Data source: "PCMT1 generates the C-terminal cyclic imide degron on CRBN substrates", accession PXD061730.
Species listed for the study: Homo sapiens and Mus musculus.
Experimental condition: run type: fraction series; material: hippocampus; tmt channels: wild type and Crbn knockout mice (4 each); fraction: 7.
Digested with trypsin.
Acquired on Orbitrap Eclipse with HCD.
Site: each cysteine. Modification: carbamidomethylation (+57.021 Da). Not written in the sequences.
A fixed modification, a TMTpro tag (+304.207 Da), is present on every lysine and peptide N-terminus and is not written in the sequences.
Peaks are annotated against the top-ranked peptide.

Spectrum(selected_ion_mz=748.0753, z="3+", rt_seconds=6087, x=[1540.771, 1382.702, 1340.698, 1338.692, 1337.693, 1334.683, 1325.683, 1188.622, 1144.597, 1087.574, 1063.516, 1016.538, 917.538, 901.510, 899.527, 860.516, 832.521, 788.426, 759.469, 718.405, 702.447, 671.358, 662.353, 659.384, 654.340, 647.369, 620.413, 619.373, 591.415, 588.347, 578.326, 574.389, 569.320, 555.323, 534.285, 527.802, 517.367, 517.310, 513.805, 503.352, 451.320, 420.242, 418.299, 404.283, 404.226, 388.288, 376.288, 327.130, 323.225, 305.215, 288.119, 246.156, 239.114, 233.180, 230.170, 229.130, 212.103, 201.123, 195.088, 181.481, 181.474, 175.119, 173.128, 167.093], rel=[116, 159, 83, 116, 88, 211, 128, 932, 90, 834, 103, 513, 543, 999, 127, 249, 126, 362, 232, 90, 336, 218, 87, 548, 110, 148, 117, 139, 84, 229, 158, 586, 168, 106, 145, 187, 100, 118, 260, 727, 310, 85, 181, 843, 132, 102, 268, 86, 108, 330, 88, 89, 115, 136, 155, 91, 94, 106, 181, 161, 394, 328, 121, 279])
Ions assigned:
175.119,y1 +R
246.156,y2 +A
404.226,y4 +GT
517.310,y5 +L
588.347,y6 +A
659.384,y7 +A
788.426,y8 +E
901.510,y9 +L
1016.538,y10 +D
1087.574,y11 +A
1188.622,y12 +T
1325.683,y13 +H
1382.702,y14 +G
1540.771,y16 +GT
404.283,b1 +V
503.352,b2 +V
574.389,b3 +A
702.447,b4 +Q
759.469,b5 +G
860.516,b6 +T
917.538,b7 +G
527.802,b8^2+ +H
578.326,b9^2+ +T
671.358,b11^2+ +AD
229.130,y2-17
654.340,y13-18^2+
899.527,b7-18
569.320,b9-18^2+
662.353,b11-18^2+
376.288,a1
832.521,a6
167.093,internal GH-28
195.088,internal GH
239.114,internal HT
288.119,internal TAD
305.215,cleaved tag
Match: VVAQGTGHTADLEAALGTAR (confident)
Modifications: only the fixed ones | Calculated mass: 2241.2038 Da | Explained intensity: 75% | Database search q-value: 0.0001 | Measured neutral mass: 2241.204 Da